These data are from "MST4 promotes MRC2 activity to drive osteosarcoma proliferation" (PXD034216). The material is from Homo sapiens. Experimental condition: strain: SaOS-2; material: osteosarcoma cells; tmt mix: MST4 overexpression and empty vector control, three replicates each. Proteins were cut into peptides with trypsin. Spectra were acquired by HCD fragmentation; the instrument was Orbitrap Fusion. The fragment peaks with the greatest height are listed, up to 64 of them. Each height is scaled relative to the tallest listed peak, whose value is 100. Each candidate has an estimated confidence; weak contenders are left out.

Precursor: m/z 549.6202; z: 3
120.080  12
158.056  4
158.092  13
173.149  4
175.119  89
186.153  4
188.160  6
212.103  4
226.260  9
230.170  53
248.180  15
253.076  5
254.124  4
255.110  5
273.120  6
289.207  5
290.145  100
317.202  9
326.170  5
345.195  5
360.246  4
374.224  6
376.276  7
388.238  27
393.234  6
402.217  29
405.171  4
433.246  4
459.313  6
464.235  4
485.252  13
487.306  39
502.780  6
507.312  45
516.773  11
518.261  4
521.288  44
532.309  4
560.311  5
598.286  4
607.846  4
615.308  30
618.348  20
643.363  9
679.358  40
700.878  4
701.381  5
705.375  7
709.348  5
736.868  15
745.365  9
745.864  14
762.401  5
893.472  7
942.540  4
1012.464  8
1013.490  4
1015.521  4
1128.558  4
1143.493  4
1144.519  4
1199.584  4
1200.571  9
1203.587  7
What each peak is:
175.119: y1
290.145: y2
405.171: y3
518.261: y4
615.308: y5
317.202: b1
388.238: b2
487.306: b3
618.348: b4
705.375: b5
762.401: b6
516.773: b8(2+)
679.358: b11(2+)
736.868: b12(2+)
158.092: y1-17
273.120: y2-17
598.286: y5-17
1015.521: b8-17
289.207: a1
360.246: a2
459.313: a3
326.170: PLD internal
230.170: whole tag
Candidate: (+229.16)-SAVMSGNRPLDDR
Chance of being right: 0.99
PTMs: a TMT 6/10/11-plex tag on the N-terminus
Molecular formula: C64[13C]4H116N21[15N]O23S
Precursor mass error: -1.3 ppm
Share of listed intensity explained: 59%
Bond coverage: 11 of 12
Protein: Uncharacterized protein C1orf198 (C1orf198, Q9H425)
Position in protein: 13-25
Neutral mass: 1645.839 Da